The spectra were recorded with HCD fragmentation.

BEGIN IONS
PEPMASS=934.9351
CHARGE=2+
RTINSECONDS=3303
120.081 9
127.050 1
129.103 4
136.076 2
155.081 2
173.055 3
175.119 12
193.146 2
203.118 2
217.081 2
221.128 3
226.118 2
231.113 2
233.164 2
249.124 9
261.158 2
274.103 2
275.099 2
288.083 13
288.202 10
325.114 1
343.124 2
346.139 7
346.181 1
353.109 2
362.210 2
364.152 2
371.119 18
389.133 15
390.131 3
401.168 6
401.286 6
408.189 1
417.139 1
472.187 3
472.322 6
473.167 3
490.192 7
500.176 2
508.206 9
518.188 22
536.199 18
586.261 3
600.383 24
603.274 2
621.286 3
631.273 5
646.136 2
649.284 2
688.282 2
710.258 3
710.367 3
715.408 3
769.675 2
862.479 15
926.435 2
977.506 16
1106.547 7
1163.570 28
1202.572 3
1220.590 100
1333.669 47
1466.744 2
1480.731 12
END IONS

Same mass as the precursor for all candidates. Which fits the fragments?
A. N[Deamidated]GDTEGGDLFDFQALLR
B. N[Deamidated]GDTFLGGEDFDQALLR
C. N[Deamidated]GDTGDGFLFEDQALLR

The peptide is N[Deamidated]GDTFLGGEDFDQALLR (B). Tally of matched b and y ions: 10 for A, 18 for B and 10 for C.

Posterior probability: 99%
Interpreted peaks: 175.12 y1 +R | 288.20 y2 +L | 401.29 y3 +L | 472.32 y4 +A | 600.38 y5 +Q | 715.41 y6 +D | 862.48 y7 +F | 977.51 y8 +D | 1106.55 y9 +E | 1163.57 y10 +G | 1220.59 y11 +G | 1333.67 y12 +L | 1480.73 y13 +F | 173.06 b2 +N[Deamidated]G | 288.08 b3 +D | 389.13 b4 +T | 536.20 b5 +F | 649.28 b6 +L | 1202.57 y11-H2O | 371.12 b4-H2O | 518.19 b5-H2O | 631.27 b6-H2O | 508.21 a5 | 621.29 a6 | 926.44 precursor-NH3^2 | 217.08 internal DT | 221.13 internal TF-CO | 231.11 internal TF-H2O | 233.16 internal FL-CO | 249.12 internal TF | 261.16 internal FL | 274.10 internal GDT | 346.14 internal DTF-H2O | 362.21 internal TFL | 364.15 internal DTF | 120.08 Imm-F